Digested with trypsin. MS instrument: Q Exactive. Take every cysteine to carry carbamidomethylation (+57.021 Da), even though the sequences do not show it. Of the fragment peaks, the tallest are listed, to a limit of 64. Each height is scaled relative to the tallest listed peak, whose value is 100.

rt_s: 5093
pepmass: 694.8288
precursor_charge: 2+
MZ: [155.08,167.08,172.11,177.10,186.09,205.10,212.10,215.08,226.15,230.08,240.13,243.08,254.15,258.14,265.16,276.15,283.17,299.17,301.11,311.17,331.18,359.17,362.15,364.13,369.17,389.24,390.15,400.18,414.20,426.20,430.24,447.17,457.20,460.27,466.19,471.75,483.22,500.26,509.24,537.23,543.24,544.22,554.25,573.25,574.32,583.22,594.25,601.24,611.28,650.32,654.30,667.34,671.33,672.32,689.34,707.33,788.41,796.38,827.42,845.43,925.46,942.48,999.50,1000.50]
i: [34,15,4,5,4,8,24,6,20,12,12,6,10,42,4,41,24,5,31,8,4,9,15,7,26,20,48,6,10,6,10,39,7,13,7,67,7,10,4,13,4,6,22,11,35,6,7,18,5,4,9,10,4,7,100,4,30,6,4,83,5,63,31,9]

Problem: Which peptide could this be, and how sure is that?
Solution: (pyro)-QMFGPGVDNAIEK
Conf.: firm, 99%

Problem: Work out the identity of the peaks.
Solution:
276.15  y2
389.24  y3
460.27  y4
574.32  y5
689.34  y6
788.41  y7
845.43  y8
942.48  y9
471.75  y9(2+)
999.50  y10
500.26  y10(2+)
243.08  b2
390.15  b3
447.17  b4
544.22  b5
601.24  b6
258.14  y2-H2O
671.33  y6-H2O
672.32  y6-NH3
827.42  y8-H2O
925.46  y9-NH3
215.08  a2
362.15  a3
573.25  a6
155.08  internal GP
177.10  internal FG-CO
186.09  internal NA
205.10  internal FG
212.10  internal GPG
230.08  internal DN
254.15  internal PGV
299.17  internal NAI
301.11  internal DNA
311.17  internal GPGV
359.17  internal FGPG
369.17  internal PGVD
400.18  internal VDNA
414.20  internal DNAI
483.22  internal PGVDN
554.25  internal PGVDNA

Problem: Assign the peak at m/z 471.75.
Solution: m/z 471.75 is labelled y9(2+), which refers to the last 9 residues (PGVDNAIEK), charge 2+.

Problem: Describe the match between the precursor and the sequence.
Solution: Computed m/z 694.8294, giving -0.8 ppm error.